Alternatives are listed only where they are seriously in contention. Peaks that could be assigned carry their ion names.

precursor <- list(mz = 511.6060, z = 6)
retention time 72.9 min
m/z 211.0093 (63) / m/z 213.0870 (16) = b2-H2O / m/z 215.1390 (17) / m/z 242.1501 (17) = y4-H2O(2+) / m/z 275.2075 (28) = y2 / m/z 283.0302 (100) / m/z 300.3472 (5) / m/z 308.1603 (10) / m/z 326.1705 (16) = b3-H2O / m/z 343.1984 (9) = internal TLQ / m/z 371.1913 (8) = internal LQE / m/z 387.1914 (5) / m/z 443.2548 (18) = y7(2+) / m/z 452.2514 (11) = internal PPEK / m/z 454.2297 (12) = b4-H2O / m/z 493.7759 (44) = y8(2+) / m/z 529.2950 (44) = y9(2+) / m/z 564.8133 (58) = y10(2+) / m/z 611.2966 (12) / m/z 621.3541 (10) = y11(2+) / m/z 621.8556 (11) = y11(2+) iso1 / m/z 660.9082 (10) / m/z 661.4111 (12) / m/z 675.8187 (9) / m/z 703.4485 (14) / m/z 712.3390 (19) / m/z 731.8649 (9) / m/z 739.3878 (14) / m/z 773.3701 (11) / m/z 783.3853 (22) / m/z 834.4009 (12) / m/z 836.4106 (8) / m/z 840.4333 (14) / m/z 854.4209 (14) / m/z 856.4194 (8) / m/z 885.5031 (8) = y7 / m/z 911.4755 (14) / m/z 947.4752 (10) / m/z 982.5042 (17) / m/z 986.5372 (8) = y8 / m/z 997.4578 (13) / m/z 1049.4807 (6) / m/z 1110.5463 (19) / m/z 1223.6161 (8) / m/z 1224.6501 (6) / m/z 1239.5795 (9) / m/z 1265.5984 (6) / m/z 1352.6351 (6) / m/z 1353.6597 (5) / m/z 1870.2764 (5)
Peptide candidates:
  ETLQELYKEFKGDEILAATMRPPEKK	60%
  another sequence or form	40%
Neutral mass: 3063.592 Da

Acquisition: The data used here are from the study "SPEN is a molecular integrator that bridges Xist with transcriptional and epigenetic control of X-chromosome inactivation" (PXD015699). The biological source of the sample is Mus musculus. The protease here was trypsin. Note that the data were acquired on Q Exactive HF-X with HCD fragmentation.